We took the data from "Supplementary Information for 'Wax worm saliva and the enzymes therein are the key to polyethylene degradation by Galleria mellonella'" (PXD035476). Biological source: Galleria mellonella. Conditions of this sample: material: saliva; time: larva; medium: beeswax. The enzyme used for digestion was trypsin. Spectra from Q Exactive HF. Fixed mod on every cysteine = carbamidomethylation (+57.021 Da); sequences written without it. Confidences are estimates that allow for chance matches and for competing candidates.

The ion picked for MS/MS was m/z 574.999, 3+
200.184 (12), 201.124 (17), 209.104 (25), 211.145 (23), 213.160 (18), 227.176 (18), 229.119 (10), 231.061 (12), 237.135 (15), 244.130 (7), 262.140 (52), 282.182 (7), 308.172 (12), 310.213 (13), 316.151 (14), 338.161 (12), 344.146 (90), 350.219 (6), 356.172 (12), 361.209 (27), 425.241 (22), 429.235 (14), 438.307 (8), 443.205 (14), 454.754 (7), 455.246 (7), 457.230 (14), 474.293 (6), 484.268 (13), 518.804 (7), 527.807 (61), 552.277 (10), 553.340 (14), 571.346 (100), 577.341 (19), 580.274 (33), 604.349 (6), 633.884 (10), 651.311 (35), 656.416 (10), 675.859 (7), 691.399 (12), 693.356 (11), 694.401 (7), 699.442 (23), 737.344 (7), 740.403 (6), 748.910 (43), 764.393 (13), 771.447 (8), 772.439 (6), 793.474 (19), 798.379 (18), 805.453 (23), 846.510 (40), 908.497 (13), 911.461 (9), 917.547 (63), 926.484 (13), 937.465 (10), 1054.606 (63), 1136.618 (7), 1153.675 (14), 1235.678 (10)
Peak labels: 262.140 y2; 361.209 y3; 474.293 y4; 571.346 y5; 699.442 y6; 846.510 y7; 917.547 y8; 1054.606 y9; 527.807 y9(2+); 1153.675 y10; 577.341 y10(2+); 633.884 y11(2+); 691.399 y12(2+); 748.910 y13(2+); 805.453 y14(2+); 227.176 b2; 457.230 b4; 244.130 y2-18; 553.340 y5-18; 518.804 y9-18(2+); 740.403 y13-17(2+); 429.235 a4; 201.124 int. ID-28; 209.104 int. HA; 211.145 int. PL; 213.160 int. IV; 229.119 int. ID; 231.061 int. DD; 237.135 int. VH; 308.172 int. VHA; 310.213 int. PLV; 344.146 int. IDD; 350.219 int. IVH; 356.172 int. HAF; 425.241 int. PLVD; 438.307 int. KPLV; 484.268 int. HAFK
Potential peptides: {"IIDDIVHAFKPLVDK": 0.99}
PTMs: none
Monoisotopic mass: 1721.9716 Da
Bond coverage: 13 of 14
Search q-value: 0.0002
Residues the ladder does not order: D14-K15